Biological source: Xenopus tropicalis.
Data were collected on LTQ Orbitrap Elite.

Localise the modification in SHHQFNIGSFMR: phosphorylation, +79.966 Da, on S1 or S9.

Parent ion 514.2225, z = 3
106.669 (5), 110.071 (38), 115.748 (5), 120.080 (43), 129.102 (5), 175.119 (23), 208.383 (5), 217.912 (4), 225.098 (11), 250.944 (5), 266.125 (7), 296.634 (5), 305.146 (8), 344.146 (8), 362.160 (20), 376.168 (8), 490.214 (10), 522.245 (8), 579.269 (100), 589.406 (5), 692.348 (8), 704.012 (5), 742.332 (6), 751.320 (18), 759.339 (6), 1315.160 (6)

On the basis of b2 at 225.098, b3 at 362.160 and b6 at 751.320, the site that fits is S9, not S1. The site is S9, and the peptide is written SHHQFNIGS(+79.97)FMR.

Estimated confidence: secure
Assignments:
y5-H3PO4 579.269
Imm-F 120.080
Imm-H 110.071
y1 175.119
b3 362.160
b6 751.320
b2 225.098
b4 490.214
y4-H3PO4 522.245
y6-H3PO4 692.348
b3-H2O 344.146
b6(2+) 376.168
internal-HQ 266.125